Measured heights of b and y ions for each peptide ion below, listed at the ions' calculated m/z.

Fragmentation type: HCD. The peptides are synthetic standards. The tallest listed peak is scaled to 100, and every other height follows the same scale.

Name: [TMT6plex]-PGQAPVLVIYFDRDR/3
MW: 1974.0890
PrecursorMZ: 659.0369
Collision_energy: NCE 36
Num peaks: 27
175.119 100 y1
223.627 89 y3++
290.146 11 y2
384.244 6 b2
436.206 11 y6++
446.247 11 y3
492.749 11 y7++
512.303 33 b3
542.283 11 y8++
583.340 94 b4
598.825 11 y9++
680.393 6 b5
696.885 17 y11++
708.342 6 y5
732.404 11 y12++
779.461 94 b6
796.433 6 y13++
824.944 6 y14++
871.406 17 y6
892.545 61 b7
900.996 72 b14++
984.490 11 y7
991.614 33 b8
1083.558 6 y8
1104.698 11 b9
1392.763 6 y11
1529.857 11 b12

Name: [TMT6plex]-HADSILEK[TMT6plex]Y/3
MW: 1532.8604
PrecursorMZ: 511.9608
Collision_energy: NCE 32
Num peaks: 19
182.081 7 y1
184.118 2 b1++
219.637 2 b2++
277.150 22 b3++
320.666 41 b4++
367.229 11 b1
377.208 7 b5++
433.750 2 b6++
438.266 6 b2
539.339 64 y2
553.293 32 b3
640.325 100 b4
668.382 85 y3
676.901 4 b8++
753.409 59 b5
781.466 64 y4
866.493 8 b6
894.550 2 y5
981.582 2 y6

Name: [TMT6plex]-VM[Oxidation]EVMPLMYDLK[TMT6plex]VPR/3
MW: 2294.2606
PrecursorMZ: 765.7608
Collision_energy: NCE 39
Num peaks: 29
175.119 36 y1
272.172 50 y2
329.239 59 b1
364.753 5 y4++
371.240 14 y3
421.295 100 y5++
476.274 12 b2
478.808 5 y6++
560.340 7 y7++
605.317 39 b3
625.860 9 y8++
682.402 7 y9++
704.385 43 b4
728.498 14 y4
730.928 65 y10++
796.449 18 y11++
835.426 39 b5
841.582 65 y5
845.983 5 y12++
910.504 4 y13++
956.609 24 y6
1045.562 7 b7
1061.082 3 b14++
1119.672 36 y7
1250.713 31 y8
1363.797 14 y9
1460.850 74 y10
1591.890 16 y11
1690.959 4 y12

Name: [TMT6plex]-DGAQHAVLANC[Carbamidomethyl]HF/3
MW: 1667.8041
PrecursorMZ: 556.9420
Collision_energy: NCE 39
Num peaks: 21
166.086 2 y1
303.145 23 y2
345.197 10 b1
369.690 69 b5++
402.219 7 b2
405.209 52 b6++
454.743 30 b7++
463.176 7 y3
473.256 35 b3
511.285 10 b8++
546.804 5 b9++
577.219 4 y4
601.314 100 b4
603.825 3 b10++
648.256 7 y5
738.373 5 b5
761.340 6 y6
809.410 3 b6
860.408 4 y7
908.479 2 b7
931.445 3 y8

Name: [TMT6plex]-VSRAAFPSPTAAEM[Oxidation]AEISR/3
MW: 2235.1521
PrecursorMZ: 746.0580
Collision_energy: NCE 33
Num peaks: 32
175.119 54 y1
262.151 14 y2
286.690 11 b3++
322.208 4 b4++
329.239 11 b1
357.727 18 b5++
375.235 46 y3
431.261 56 b6++
479.787 36 b7++
504.278 13 y4
523.303 100 b8++
571.830 10 b9++
575.315 32 y5
596.287 48 y11++
622.353 63 b10++
657.872 71 b11++
688.330 16 y13++
693.391 71 b12++
722.350 24 y6
757.912 93 b13++
831.430 15 b14++
851.393 17 y7
861.514 26 b6
866.948 8 b15++
922.430 26 y8
931.469 26 b16++
993.467 11 y9
1031.527 13 b18++
1045.599 23 b8
1094.515 9 y10
1191.567 18 y11
1375.652 5 y13

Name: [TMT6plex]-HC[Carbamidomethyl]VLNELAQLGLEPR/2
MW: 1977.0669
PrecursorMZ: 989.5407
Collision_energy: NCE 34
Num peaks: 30
175.119 17 y1
272.172 100 y2
367.229 50 b1
401.214 5 y3
527.260 32 b2
548.295 9 b7++
571.320 9 y5
583.813 11 b8++
626.328 26 b3
647.842 12 b9++
684.404 8 y6
704.384 5 b10++
732.895 17 b11++
739.412 18 b4
812.462 6 y7
853.455 9 b5
883.500 11 y8
902.485 3 b14++
982.498 15 b6
996.584 11 y9
1095.582 9 b7
1125.626 6 y10
1166.619 11 b8
1239.669 14 y11
1294.677 6 b9
1352.753 14 y12
1407.762 5 b10
1464.783 3 b11
1611.852 12 y14
1706.910 5 b13

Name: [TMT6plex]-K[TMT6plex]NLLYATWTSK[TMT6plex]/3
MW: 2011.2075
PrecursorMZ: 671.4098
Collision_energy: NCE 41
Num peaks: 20
294.218 6 b1++
351.239 46 b2++
376.276 40 y1
407.781 85 b3++
463.308 51 y2
464.323 100 b4++
545.855 47 b5++
564.355 60 y3
581.373 21 b6++
587.428 11 b1
631.897 11 b7++
701.471 12 b2
750.435 21 y4
814.555 17 b3
851.482 21 y5
922.520 11 y6
1085.583 10 y7
1090.703 10 b5
1161.740 7 b6
1198.667 4 y8

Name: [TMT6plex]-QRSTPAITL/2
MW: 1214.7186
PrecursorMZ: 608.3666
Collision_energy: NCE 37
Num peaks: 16
132.102 13 y1
233.150 58 y2
346.234 2 y3
351.708 8 b4++
358.229 3 b1
400.235 9 b5++
435.753 100 b6++
492.295 59 b7++
514.330 7 b2
542.819 36 b8++
601.362 3 b3
702.410 7 b4
799.462 3 b5
858.504 2 y8
870.500 52 b6
983.584 18 b7

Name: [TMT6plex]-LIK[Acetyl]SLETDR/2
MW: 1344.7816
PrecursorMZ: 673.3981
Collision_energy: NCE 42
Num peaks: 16
175.119 100 y1
290.146 6 y2
343.254 61 b1
357.242 5 b4++
391.194 23 y3
456.338 24 b2
520.236 4 y4
626.444 19 b3
633.320 3 y5
713.476 19 b4
720.352 7 y6
826.560 5 b5
890.458 7 y7
955.603 4 b6
1003.542 10 y8
1171.677 5 b8

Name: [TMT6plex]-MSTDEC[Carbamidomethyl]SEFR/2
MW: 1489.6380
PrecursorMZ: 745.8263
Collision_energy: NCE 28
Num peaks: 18
175.119 61 y1
322.187 100 y2
361.211 38 b1
448.243 18 b2
451.230 5 y3
538.262 8 y4
549.290 15 b3
664.317 91 b4
698.293 32 y5
793.360 47 b5
827.335 89 y6
942.362 13 y7
953.391 26 b6
1040.423 24 b7
1043.410 13 y8
1130.442 50 y9
1169.465 51 b8
1316.534 23 b9